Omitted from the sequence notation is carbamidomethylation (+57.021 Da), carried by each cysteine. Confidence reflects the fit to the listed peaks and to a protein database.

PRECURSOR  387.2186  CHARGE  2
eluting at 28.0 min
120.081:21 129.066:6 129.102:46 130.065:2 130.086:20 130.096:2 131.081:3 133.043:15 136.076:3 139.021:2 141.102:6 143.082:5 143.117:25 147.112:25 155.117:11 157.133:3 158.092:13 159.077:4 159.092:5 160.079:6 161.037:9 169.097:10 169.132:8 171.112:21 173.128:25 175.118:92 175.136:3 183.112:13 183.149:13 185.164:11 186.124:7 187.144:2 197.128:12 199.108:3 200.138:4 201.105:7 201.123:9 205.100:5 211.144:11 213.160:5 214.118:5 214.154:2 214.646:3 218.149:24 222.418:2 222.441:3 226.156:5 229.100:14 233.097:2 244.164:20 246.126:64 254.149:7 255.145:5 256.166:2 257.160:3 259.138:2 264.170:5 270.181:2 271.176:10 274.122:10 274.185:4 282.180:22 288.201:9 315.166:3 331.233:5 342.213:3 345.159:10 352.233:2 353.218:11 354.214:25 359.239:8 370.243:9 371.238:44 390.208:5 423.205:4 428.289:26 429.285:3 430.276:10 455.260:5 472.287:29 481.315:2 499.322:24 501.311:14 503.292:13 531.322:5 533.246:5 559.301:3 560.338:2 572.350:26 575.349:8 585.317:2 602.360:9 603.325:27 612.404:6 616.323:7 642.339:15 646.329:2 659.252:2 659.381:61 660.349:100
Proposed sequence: LGMTPVR [99%]
Calculated mass: 772.4265 Da | Share of listed intensity explained: 32% | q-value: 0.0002 | From protein: Structural maintenance of chromosomes flexible hinge domain-containing protein 1 (Smchd1, Q6P5D8) | Position in protein: 1960-1966 | Organism: Mus musculus | Precursor neutral mass: 772.423 Da | Stretches of unproven order: none
Peak identities: 660.35 [y6], 175.12 [y1], 371.24 [y3], 472.29 [y4], 603.33 [y5], 143.12 [a2], 354.21 [y3-NH3], 171.11 [b2], 642.34 [y6-H2O], 158.09 [y1-NH3], 455.26 [y4-NH3], 274.19 [y2], 257.16 [y2-NH3], 585.32 [y5-H2O]

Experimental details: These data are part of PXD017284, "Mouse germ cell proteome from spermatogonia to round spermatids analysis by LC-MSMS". The material is from Mus musculus. Experimental condition: material: male germ cells; fraction: fraction 4. Enzymatic digestion was performed using trypsin. Fragmentation by HCD; spectra measured on Q Exactive HF.